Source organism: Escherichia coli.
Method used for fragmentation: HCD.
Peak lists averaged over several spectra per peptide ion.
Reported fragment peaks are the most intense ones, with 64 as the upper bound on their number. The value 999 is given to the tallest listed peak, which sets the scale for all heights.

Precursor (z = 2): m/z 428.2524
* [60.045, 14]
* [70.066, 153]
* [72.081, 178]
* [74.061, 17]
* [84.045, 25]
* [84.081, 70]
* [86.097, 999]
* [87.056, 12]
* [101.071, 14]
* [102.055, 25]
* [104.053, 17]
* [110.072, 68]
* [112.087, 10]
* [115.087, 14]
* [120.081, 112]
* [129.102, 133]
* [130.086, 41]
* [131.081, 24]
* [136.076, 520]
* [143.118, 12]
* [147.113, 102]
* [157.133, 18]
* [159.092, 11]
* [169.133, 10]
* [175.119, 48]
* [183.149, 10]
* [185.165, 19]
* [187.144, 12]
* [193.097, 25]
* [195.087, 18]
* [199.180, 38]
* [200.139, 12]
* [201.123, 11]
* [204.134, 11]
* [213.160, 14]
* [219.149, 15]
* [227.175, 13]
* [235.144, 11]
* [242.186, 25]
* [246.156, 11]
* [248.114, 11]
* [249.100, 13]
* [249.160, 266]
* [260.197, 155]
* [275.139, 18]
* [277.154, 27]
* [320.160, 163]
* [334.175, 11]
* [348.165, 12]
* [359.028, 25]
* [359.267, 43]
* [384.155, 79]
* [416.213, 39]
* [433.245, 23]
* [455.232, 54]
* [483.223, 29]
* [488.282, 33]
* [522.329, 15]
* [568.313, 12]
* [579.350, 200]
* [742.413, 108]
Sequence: LYGYVLK
Confidence: confident, 99%
Mods: none
Share of listed intensity explained: 76%
Cleavages seen: 6 of 6
Taxon: Escherichia coli
Residues the ladder does not order: none
Peak labels:
imm. V: 72.081
imm. K-NH3: 84.081
imm. L/I: 86.097
y_1-H2O+: 129.102
y_1-NH3+: 130.086
imm. Y: 136.076
y_1+: 147.113
int. VL-CO: 185.165
int. VL: 213.160
y_2-H2O+: 242.186
a_2+: 249.160
y_2+: 260.197
b_2+: 277.154
int. GYV: 320.160
b_3+: 334.175
y_3+: 359.267
int. YGY: 384.155
int. GYVL: 433.245
int. YGYV: 483.223
y_4+: 522.329
y_5+: 579.350
y_6+: 742.413